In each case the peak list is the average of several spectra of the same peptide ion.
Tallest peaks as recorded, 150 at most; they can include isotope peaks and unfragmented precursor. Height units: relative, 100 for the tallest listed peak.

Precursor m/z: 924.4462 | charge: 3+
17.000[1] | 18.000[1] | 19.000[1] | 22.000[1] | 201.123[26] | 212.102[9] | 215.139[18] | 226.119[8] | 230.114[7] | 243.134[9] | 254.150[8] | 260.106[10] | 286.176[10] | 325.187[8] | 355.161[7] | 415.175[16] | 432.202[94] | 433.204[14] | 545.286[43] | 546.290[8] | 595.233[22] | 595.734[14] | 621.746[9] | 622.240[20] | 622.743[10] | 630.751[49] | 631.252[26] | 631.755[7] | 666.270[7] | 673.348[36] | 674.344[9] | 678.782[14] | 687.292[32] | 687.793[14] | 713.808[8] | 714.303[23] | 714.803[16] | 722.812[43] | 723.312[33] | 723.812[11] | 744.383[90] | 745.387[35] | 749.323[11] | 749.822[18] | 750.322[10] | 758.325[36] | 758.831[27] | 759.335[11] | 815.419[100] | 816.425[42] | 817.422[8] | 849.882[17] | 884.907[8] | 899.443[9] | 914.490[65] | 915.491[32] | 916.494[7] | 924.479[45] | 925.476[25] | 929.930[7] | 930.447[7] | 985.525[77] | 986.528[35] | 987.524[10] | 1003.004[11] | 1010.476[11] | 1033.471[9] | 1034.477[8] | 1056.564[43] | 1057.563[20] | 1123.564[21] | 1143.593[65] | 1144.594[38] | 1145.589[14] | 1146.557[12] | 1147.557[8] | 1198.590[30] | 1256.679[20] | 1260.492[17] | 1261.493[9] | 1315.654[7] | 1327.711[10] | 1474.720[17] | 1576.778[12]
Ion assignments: y3 +PC(+57.02)R 432.202, y4 +L 545.286, y5 +Q 673.348, y6 +A 744.383, y7 +A 815.419, y8 +V 914.490, y9 +A 985.525, y10 +A 1056.564, y11 +S 1143.593, y12 +L 1256.679, y13 +A 1327.711, b10(2+) 595.233, b11 +A 1260.492, b11(2+) 630.751, b12(2+) +L 687.292, b13(2+) +A 722.812, b14(2+) +A 758.325, y3-NH3 415.175, b11-H2O(2+) 621.746, b11-NH3(2+) 622.240, b12-NH3(2+) 678.782, b13-H2O(2+) 713.808, b13-NH3(2+) 714.303, b14-H2O(2+) 749.323, b14-NH3(2+) 749.822, b16-NH3(2+) 849.882, b17-H2O(2+) 884.907, internal LS 201.123, internal SAA-H2O 212.102, internal SAA 230.114, y3 M+1 433.204, y4 M+1 546.290, b10(2+) M+1 595.734, b11-NH3(2+) M+1 622.743, b11(2+) M+1 631.252, b11(2+) M+2 631.755, y5 M+1 674.344, b12(2+) M+1 687.793, b13-NH3(2+) M+1 714.803, b13(2+) M+1 723.312, b13(2+) M+2 723.812, y6 M+1 745.387, b14-NH3(2+) M+1 750.322, b14(2+) M+1 758.831, b14(2+) M+2 759.335, y7 M+1 816.425, y7 M+2 817.422, y8 M+1 915.491, y8 M+2 916.494, y9 M+1 986.528, y9 M+2 987.524, y10 M+1 1057.563, y11 M+1 1144.594, y11 M+2 1145.589, b11 M+1 1261.493
First choice: QFHEAN(+0.98)NMTDALAALSAAVAAQLPC(+57.02)R
Conf.: tentative, 50%
Not ruled out: QFHEANN(+0.98)MTDALAALSAAVAAQLPC(+57.02)R [tentative, 45%]
Localization is not certain.
Taxon: Escherichia coli

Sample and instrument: The sample is from Escherichia coli. The fragmentation method was HCD.